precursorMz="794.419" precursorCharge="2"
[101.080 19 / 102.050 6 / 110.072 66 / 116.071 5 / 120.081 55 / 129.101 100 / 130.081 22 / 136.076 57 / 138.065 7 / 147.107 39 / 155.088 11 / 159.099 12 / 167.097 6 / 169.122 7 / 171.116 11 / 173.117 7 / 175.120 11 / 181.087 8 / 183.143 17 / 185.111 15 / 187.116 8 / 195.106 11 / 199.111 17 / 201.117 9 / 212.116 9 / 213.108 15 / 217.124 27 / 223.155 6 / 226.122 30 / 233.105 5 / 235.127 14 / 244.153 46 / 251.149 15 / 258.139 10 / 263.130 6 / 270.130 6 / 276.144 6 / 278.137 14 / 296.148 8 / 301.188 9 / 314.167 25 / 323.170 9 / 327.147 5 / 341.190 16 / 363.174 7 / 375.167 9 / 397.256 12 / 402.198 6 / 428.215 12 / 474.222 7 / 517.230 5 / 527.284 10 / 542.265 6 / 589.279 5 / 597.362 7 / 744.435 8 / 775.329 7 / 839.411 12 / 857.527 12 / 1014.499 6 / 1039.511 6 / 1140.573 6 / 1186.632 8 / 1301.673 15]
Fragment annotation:
mz,ion
397.256,y3
597.362,y5
744.435,y6
857.527,y7
1186.632,y10
1301.673,y11
402.198,b4
517.230,b5
129.101,y1-18
110.072,imm H
120.081,imm F
Best candidate: ASKDDDVLFSLHLK
Estimated probability: 0.99
Modified residues: none
Formula: C71H114N18O23
Theoretical neutral mass: 1586.8304 Da
Share of listed intensity explained: 30%
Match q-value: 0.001
Order not fixed by the main ion series: A1-K3, D6-V7, S10-L11, H12-K14

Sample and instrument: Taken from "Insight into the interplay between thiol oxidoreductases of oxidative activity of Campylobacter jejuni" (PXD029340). The analysed material came from Campylobacter jejuni subsp. jejuni 81116. Sample conditions: strain: 81116; genome: CP000814; material: cells; extract: periplasmic proteins (osmotic shock, TCA precipitation); medium: BHI with 5% fetal bovine serum; time: 16-18 h; setting: microaerobic, 37 °C. Proteolytic enzyme: trypsin. Acquired on Q Exactive.